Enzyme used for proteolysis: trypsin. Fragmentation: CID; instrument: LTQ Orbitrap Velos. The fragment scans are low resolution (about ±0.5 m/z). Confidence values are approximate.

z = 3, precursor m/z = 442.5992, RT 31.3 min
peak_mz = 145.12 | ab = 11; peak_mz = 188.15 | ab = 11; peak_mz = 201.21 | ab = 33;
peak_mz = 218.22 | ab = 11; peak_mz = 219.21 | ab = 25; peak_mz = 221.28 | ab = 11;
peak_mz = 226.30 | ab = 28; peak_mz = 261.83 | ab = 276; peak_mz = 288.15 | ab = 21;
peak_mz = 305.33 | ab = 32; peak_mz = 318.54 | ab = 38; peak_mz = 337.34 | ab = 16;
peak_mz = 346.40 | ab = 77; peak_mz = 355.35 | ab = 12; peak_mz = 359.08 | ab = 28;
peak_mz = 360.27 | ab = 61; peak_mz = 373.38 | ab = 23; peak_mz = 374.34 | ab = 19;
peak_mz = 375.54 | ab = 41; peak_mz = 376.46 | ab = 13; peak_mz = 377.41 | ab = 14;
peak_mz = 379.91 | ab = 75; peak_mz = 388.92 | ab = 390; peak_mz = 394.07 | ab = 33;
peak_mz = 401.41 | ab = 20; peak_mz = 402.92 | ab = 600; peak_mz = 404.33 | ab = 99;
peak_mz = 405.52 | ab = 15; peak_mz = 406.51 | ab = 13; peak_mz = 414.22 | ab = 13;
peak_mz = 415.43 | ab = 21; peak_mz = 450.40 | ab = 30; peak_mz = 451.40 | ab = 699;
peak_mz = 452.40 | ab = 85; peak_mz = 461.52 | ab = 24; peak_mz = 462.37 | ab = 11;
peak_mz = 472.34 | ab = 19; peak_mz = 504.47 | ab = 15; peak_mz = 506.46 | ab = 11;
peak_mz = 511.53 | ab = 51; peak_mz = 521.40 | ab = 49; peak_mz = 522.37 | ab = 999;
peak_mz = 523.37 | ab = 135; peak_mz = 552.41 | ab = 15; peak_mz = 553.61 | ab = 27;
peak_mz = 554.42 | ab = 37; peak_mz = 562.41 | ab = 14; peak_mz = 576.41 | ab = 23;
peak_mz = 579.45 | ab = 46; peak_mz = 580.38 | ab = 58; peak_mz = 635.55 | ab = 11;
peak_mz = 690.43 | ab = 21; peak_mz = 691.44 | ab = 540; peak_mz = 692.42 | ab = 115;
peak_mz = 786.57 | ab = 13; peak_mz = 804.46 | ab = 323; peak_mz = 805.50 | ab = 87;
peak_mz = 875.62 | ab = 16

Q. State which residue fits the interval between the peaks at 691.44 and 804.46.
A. Difference 113.02, in line with leucine or isoleucine (L/I) (residue mass 113.08).

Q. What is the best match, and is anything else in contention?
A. [iTRAQ8plex]-VGDDIAK[iTRAQ8plex] [very strong, 99%]

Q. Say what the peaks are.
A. 226.30 (y1 2+); 261.83 (y2 2+); 346.40 (b4 2+); 402.92 (b5 2+); 404.33 (b1); 405.52 (b1 13C); 451.40 (y1); 452.40 (y1 13C); 522.37 (y2); 523.37 (y2 13C); 576.41 (b3); 691.44 (b4); 692.42 (b4 13C); 804.46 (b5); 805.50 (b5 13C)

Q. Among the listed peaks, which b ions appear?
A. b1, b3, b4 and b5.